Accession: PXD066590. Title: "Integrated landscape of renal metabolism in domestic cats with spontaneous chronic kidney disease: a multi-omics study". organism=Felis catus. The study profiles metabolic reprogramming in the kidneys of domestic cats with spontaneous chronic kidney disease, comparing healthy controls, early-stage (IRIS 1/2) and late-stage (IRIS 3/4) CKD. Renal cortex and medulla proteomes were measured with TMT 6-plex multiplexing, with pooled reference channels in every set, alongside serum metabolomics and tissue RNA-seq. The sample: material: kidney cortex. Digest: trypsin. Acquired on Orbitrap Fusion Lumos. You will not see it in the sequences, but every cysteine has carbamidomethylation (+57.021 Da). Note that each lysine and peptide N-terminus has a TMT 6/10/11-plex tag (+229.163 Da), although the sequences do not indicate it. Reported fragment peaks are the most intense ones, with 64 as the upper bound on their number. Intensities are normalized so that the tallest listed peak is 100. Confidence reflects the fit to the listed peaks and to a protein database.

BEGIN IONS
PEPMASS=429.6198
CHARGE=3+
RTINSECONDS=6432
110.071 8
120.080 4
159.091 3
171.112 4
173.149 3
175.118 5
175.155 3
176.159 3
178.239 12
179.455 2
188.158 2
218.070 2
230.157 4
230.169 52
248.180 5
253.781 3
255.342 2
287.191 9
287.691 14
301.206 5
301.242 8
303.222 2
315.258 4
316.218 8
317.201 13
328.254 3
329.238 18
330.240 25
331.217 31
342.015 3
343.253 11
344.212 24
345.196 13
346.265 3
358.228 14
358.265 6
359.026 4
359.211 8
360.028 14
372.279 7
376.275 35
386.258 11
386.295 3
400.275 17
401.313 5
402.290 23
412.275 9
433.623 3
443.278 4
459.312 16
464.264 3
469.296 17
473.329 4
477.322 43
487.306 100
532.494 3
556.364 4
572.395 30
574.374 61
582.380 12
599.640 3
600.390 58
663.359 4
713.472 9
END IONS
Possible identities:
1) GLSIIPTK: 0.99
Mods: only the fixed ones
Monoisotopic mass: 1285.8375 Da
Explained intensity: 59%
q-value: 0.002
Source protein: Xanthine dehydrogenase/oxidase (XDH, Q9MYW6)
Residues: 996-1003
Observed mass: 1285.838 Da
What each peak is: 230.157 -> y2-H2O++, 230.169 -> whole tag, 287.191 -> b1+, 287.691 -> y3++, 358.265 -> y1-H2O+, 372.279 -> a2+, 376.275 -> y1+, 400.275 -> b2+, 459.312 -> a3+, 469.296 -> b3-H2O+, 477.322 -> y2+, 487.306 -> b3+, 556.364 -> y3-H2O+, 572.395 -> a4+, 574.374 -> y3+, 582.380 -> b4-H2O+, 600.390 -> b4+, 713.472 -> b5+